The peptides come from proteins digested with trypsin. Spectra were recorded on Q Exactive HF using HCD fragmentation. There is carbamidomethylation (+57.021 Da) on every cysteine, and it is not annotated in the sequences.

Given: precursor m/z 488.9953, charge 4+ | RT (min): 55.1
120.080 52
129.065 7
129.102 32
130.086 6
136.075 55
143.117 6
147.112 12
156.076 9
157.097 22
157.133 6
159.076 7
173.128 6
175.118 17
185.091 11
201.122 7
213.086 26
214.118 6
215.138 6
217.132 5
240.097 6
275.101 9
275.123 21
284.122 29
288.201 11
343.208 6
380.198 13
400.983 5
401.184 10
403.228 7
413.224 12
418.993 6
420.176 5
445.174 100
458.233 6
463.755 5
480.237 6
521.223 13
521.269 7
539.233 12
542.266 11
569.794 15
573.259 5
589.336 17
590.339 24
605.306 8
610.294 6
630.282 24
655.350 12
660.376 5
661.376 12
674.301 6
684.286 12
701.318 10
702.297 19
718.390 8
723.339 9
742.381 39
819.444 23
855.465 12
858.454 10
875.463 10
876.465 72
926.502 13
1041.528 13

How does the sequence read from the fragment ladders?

A neutral mass of 1951.952 Da follows from the precursor at m/z 488.9953 with charge 4+.

We read the y series from the C-terminus, starting from water plus a proton (19.018):
y1 175.118: +156.100 = R
y3 413.224: +238.106 = a gap that could be H + T
y4 542.266: +129.042 = E
y5 655.350: +113.084 = L/I
y6 742.381: +87.031 = S
y7 855.465: +113.084 = L/I
y8 926.502: +71.037 = A
y9 1041.528: +115.026 = D
The last y ion falls 911.43 short of MH+, which corresponds to an open gap

b-ion series, N-terminus onward, starting at 1.007 (a proton):
b2 275.123: +274.116 = a mass that would fit H + H
b4 539.233: +264.110 = a gap that could be T + Y
b5 702.297: +163.064 = Y

Joining the ladders at b 702.297 and y 1041.528: 210.14 = a gap that could be L/I + P

The steps fix [274.116 Da][264.110 Da]Y[210.14 Da]DALSLE[238.106 Da]R, where a mass stands for residues that they leave open. Mass does not tell L from I, so L stands for either.

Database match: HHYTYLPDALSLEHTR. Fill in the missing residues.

274.116: HH, 274.118 by calculation
264.110: YT, 264.111 by calculation
210.14: LP, 210.137 by calculation
238.106: HT, 238.107 by calculation
Peptide mass: 1951.954 Da (calculated).

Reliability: very strong
Identified fragments: immonium Y 136.08, y1+ 175.12, b2+ 275.12, internal PDA 284.12, y10+++ 380.20, y3+ 413.22, b3-H2O+ 420.18, y8++ 463.76, b4-H2O+ 521.22, y9++ 521.27, b4+ 539.23, y4+ 542.27, y10++ 569.79, y5+ 655.35, a5+ 674.30, b5-H2O+ 684.29, b5+ 702.30, y6+ 742.38, y7+ 855.47, y8+ 926.50, y9+ 1041.53